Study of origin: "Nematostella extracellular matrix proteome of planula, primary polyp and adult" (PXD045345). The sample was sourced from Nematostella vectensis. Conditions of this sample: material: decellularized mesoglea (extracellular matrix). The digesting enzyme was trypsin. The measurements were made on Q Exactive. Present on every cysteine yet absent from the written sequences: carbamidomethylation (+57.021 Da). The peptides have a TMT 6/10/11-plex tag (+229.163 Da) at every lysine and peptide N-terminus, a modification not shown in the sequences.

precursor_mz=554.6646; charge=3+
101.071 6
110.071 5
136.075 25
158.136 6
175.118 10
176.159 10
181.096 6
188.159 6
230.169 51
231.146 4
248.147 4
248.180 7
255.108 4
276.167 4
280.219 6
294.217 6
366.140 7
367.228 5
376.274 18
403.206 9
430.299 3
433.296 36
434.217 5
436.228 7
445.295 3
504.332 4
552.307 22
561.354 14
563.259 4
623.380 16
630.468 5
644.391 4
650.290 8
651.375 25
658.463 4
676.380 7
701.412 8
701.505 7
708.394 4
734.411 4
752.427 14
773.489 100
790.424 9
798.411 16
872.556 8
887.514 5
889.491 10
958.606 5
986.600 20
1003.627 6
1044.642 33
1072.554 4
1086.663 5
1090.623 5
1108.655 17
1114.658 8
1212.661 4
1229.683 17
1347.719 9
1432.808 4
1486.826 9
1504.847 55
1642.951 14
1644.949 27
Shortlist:
1. KADVNQDGK | firm
Calculated mass: 1660.9717 Da | Error: +0.2 ppm | Bonds covered: 8 of 8 | Protein: 45 kDa calcium-binding protein (NEMVEDRAFT_v1g102868, A7S361) | Taxon: Nematostella vectensis | Precursor neutral mass: 1660.972 Da | Order not shown by the fragments: none
Interpreted peaks: {"376.274": "y1", "433.296": "y2", "676.380": "y4", "790.424": "y5", "889.491": "y6", "294.217": "b1(2+)", "658.463": "b2", "773.489": "b3", "872.556": "b4", "986.600": "b5", "1114.658": "b6", "1229.683": "b7", "1212.661": "b7-NH3", "630.468": "a2", "958.606": "a5", "1086.663": "a6", "101.071": "immonium Q", "230.169": "intact tag"}